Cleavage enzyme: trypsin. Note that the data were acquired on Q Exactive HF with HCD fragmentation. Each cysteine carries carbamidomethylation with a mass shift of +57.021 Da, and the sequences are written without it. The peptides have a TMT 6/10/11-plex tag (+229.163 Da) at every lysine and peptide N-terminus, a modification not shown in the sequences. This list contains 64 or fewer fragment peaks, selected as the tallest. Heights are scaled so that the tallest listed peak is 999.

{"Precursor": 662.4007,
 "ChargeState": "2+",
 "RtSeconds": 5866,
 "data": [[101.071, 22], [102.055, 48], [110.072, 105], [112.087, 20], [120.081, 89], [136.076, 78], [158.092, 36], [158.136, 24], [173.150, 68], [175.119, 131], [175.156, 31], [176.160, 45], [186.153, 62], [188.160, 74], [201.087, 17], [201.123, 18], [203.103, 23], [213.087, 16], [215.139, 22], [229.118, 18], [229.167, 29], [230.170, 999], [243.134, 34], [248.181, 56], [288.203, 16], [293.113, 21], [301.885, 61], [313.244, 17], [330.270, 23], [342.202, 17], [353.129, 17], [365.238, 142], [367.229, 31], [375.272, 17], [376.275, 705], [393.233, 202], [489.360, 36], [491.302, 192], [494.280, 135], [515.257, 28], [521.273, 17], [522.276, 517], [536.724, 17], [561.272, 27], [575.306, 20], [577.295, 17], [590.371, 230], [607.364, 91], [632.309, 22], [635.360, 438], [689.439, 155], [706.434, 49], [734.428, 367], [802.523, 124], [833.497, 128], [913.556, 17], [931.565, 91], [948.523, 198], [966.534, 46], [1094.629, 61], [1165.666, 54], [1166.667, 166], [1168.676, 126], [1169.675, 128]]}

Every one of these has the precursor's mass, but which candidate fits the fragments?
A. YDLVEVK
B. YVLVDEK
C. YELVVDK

C

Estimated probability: 99%
Ion assignments:
tag ion	230.17
y1	376.28
b2	522.28
b3	635.36
b4	734.43
y3	590.37
b1	393.23
b6	948.52
y2	491.30
y4	689.44
a1	365.24
a2	494.28
b5	833.50
y5	802.52
a3	607.36
y6	931.57
immonium Y	136.08
a4	706.43
immonium E	102.06
EL internal	243.13
EL-CO internal	215.14
ELV internal	342.20
y6-H2O	913.56